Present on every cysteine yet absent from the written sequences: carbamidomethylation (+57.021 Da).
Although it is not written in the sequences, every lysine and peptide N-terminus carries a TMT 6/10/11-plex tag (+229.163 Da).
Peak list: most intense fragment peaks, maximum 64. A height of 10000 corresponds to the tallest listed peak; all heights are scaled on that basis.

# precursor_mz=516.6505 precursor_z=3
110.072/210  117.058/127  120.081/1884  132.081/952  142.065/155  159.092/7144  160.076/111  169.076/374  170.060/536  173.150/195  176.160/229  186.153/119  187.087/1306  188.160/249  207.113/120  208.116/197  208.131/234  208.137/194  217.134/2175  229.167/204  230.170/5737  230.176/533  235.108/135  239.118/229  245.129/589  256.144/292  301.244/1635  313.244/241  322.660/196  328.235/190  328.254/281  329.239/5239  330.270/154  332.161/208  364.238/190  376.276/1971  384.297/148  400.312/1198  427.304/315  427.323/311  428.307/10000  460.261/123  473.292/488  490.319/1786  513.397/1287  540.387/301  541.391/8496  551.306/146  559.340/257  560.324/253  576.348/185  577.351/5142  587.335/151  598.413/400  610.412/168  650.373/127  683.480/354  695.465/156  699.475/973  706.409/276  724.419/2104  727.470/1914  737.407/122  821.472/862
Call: VVIWPFSNK
ID confidence: 99%
Close rivals: none
Molecular formula: C70[13C]8H120N14[15N]2O16; Theoretical neutral mass: 1546.9277 Da; Backbone bonds with an ion: 8 of 8; Source protein: Cell surface A33 antigen (GPA33, Q99795); Residues: 69-77; Species: Homo sapiens; Precursor neutral mass: 1546.930 Da
Fragment ions:
428.307 → b2
541.391 → b3
159.092 → imm(W)
230.170 → cleaved tag
329.239 → b1
577.351 → y3
217.134 → int. PF-CO
724.419 → y4
376.276 → y1
727.470 → b4
120.081 → imm(F)
490.319 → y2
301.244 → a1
513.397 → a3
400.312 → a2
699.475 → a4
821.472 → y5
245.129 → int. PF
473.292 → y2-NH3
706.409 → y4-H2O
559.340 → y3-H2O
560.324 → y3-NH3
332.161 → int. PFS
235.108 → int. FS
207.113 → int. FS-CO

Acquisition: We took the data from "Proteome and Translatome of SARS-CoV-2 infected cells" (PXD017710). Sample source (organism): Homo sapiens. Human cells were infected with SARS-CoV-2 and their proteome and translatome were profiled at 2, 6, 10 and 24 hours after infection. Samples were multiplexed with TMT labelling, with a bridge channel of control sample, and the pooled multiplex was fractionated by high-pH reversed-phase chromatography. Experimental condition: run type: fraction series; material: cells; fraction: 8. Protein digestion was performed with trypsin. The instrument in this experiment was Q Exactive HF; ions were fragmented by HCD.